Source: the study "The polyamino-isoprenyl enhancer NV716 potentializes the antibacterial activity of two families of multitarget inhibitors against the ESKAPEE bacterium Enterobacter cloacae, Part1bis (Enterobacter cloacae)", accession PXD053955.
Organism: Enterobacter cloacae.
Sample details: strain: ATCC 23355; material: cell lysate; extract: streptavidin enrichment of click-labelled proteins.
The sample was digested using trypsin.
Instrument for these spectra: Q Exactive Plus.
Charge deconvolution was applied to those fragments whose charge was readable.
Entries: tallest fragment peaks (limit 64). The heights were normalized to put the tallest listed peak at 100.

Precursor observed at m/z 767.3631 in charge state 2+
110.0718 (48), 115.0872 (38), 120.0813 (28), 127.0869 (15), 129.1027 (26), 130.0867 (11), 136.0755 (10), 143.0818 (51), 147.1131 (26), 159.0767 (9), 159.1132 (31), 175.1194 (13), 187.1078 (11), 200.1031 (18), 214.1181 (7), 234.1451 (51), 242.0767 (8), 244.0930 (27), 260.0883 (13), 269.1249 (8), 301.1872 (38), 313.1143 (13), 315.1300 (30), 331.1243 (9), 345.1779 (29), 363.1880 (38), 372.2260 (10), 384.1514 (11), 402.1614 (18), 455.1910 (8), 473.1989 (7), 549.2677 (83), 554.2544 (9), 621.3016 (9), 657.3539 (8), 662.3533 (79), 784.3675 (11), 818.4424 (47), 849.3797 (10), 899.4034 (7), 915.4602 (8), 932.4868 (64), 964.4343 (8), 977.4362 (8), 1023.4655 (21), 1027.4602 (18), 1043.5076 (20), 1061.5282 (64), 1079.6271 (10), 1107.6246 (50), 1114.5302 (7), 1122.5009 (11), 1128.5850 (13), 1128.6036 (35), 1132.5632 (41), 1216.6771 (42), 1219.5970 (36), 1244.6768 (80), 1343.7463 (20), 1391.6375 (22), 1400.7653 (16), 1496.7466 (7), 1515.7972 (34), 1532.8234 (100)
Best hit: AAGDSAENGVLWESK
Assignment confidence: 0.99
Calculated mass: 1532.7107 Da
Precursor error: +0.6 ppm
Bond coverage: 12 of 14
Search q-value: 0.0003
Protein match: Chaperone protein HtpG (htpG, A0AB37VPK7)
Residues: 143-157
Precursor neutral mass: 1532.712 Da
Residues the ladder does not order: G9-V10
Interpreted peaks:
110.0718 48 ?
115.0872 38 a2
120.0813 28 ?
127.0869 15 ?
129.1027 26 y1-H2O
130.0867 11 y1-NH3
136.0755 10 ?
143.0818 51 b2
147.1131 26 y1
159.0767 9 int SA
159.1132 31 ?
175.1194 13 ?
187.1078 11 ?
200.1031 18 b3
214.1181 7 ?
234.1451 51 y2
242.0767 8 int GDS-H2O
244.0930 27 int EN
260.0883 13 int GDS
269.1249 8 ?
301.1872 38 ?
313.1143 13 ?
315.1300 30 b4
331.1243 9 int AGDS
345.1779 29 y3-H2O
363.1880 38 y3
372.2260 10 ?
384.1514 11 b5-H2O
402.1614 18 b5
455.1910 8 b6-H2O
473.1989 7 b6
549.2677 83 y4
554.2544 9 ?
621.3016 9 ?
657.3539 8 ?
662.3533 79 y5
784.3675 11 ?
818.4424 47 y7
849.3797 10 ?
899.4034 7 ?
915.4602 8 y8-NH3
932.4868 64 y8
964.4343 8 ?
977.4362 8 ?
1023.4655 21 ?
1027.4602 18 ?
1043.5076 20 y9-H2O
1061.5282 64 y9
1079.6271 10 ?
1107.6246 50 ?
1114.5302 7 ?
1122.5009 11 ?
1128.5850 13 ?
1128.6036 35 ?
1132.5632 41 y10
1216.6771 42 ?
1219.5970 36 y11
1244.6768 80 ?
1343.7463 20 ?
1391.6375 22 y13
1400.7653 16 ?
1496.7466 7 ?
1515.7972 34 ?
1532.8234 100 ?